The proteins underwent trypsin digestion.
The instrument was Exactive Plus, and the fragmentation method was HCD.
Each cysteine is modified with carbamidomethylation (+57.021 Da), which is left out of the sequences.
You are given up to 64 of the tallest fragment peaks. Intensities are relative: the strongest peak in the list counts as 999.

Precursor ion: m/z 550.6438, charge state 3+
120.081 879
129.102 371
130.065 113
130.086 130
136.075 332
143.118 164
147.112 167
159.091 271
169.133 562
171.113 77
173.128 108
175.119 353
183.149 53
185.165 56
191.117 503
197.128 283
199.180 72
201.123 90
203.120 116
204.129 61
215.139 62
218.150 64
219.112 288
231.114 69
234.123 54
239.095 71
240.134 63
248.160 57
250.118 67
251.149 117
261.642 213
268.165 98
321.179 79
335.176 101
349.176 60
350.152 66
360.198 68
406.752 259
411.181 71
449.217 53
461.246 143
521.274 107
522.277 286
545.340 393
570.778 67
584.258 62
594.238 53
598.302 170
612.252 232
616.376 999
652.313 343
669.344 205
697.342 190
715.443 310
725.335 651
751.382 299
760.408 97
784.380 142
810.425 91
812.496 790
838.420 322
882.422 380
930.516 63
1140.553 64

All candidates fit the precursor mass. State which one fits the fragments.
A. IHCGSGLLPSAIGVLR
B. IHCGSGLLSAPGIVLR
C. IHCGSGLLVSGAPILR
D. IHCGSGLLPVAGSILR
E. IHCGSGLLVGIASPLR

Answer: D
Matches (b and y ions) = 9 for A, 8 for B, 8 for C, 11 for D and 8 for E.

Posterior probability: 99%
Peak annotations: 175.119: y1 | 545.340: y5 | 616.376: y6 | 715.443: y7 | 812.496: y8 | 406.752: y8²⁺ | 251.149: b2 | 411.181: b3 | 612.252: b6 | 725.335: b7 | 838.420: b8 | 760.408: y15-NH3²⁺ | 594.238: b6-H2O | 584.258: a6 | 697.342: a7 | 810.425: a8 | 268.165: PVA internal